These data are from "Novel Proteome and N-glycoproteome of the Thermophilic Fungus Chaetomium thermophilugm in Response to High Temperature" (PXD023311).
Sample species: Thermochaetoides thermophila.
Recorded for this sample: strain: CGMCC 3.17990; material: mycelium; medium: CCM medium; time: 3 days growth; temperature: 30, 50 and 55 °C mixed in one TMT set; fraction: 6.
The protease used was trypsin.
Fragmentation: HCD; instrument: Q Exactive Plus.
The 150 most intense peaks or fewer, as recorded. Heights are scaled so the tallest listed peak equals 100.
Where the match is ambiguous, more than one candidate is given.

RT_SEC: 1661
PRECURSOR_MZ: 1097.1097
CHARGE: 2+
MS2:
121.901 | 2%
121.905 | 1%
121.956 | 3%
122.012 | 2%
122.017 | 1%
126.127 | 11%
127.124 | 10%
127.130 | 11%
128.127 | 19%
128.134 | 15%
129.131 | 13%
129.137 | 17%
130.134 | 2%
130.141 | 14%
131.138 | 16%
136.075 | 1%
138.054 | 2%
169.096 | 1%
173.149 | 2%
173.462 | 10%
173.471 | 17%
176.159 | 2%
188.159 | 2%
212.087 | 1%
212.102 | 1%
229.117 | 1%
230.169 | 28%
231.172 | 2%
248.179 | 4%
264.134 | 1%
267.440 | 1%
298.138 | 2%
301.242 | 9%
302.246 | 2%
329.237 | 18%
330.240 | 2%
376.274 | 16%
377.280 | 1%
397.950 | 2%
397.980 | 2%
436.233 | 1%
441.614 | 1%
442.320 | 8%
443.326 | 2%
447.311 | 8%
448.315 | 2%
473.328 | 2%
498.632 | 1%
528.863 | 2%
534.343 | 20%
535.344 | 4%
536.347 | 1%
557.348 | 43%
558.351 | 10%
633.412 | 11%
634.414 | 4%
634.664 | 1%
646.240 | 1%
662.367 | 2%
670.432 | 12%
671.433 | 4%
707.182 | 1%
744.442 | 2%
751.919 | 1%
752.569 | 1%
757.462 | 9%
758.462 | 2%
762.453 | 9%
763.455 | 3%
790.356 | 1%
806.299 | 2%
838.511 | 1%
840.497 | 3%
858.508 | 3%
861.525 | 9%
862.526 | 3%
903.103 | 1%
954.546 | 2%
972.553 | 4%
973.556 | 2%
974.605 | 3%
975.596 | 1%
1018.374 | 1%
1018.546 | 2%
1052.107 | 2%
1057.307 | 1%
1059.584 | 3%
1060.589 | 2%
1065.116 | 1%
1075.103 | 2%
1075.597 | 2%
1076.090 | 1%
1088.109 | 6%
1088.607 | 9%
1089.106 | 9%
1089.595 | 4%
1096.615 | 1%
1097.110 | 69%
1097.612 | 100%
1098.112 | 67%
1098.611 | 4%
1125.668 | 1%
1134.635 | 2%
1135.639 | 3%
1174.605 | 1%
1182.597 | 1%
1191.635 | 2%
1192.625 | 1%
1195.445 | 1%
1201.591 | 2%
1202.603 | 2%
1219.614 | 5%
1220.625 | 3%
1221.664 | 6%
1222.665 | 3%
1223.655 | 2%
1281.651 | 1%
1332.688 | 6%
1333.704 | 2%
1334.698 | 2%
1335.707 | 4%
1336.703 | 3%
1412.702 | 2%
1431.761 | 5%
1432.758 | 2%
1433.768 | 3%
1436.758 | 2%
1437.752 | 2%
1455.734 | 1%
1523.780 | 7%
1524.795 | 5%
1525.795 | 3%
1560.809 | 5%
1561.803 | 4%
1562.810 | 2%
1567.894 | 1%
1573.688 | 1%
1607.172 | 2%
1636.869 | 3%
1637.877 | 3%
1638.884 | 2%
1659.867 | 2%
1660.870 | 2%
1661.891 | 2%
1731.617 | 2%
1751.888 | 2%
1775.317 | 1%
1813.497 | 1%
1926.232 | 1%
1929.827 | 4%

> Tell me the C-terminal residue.
Lysine, K.

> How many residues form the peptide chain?
The peptide has 16 residues.

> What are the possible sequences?
[TMT6plex]-VLDISTNSC[Carbamidomethyl]IVEVSAK[TMT6plex], probability 99%

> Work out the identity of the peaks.
reporter ion 126.127
reporter ion 127.124
reporter ion 127.130
reporter ion 128.127
reporter ion 128.134
reporter ion 129.131
reporter ion 129.137
reporter ion 130.134
reporter ion 130.141
reporter ion 131.138
int LD 229.117
tag ion 230.169
tag ion isotope 231.172
a1 301.242
a1 isotope 302.246
b1 329.237
b1 isotope 330.240
y1 376.274
y1 isotope 377.280
b2 442.320
b2 isotope 443.326
y2 447.311
y2 isotope 448.315
y3 534.343
y3 isotope 535.344
y3 2nd isotope 536.347
b3 557.348
b3 isotope 558.351
y4 633.412
y4 isotope 634.414
b4 670.432
b4 isotope 671.433
y5-H2O 744.442
b5 757.462
b5 isotope 758.462
y5 762.453
y5 isotope 763.455
b6-H2O 840.497
b6 858.508
y6 861.525
y6 isotope 862.526
b7-H2O 954.546
b7 972.553
b7 isotope 973.556
y7 974.605
b8 1059.584
b8 isotope 1060.589
precursor-H2O²⁺ 1088.109
precursor-H2O²⁺ isotope 1088.607
precursor-H2O²⁺ 2nd isotope 1089.106
precursor²⁺ 1097.110
precursor²⁺ isotope 1097.612
precursor²⁺ 2nd isotope 1098.112
precursor²⁺ 3rd isotope 1098.611
y8 1134.635
y8 isotope 1135.639
b9 1219.614
b9 isotope 1220.625
y9 1221.664
y9 isotope 1222.665
b10 1332.688
y10 1335.707
y10 isotope 1336.703
b11 1431.761
b11 isotope 1432.758
b11 2nd isotope 1433.768
y11 1436.758
y11 isotope 1437.752
y12 1523.780
y12 isotope 1524.795
y12 2nd isotope 1525.795
b12 1560.809
b12 isotope 1561.803
b12 2nd isotope 1562.810
y13 1636.869
y13 isotope 1637.877
y13 2nd isotope 1638.884
b13 1659.867
b13 isotope 1660.870
y14 1751.888

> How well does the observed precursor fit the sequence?
Error in ppm: -3.6 (calculated m/z 1097.1137).

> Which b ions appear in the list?
b1, b2, b3, b4, b5, b6, b7, b8, b9, b10, b11, b12 and b13.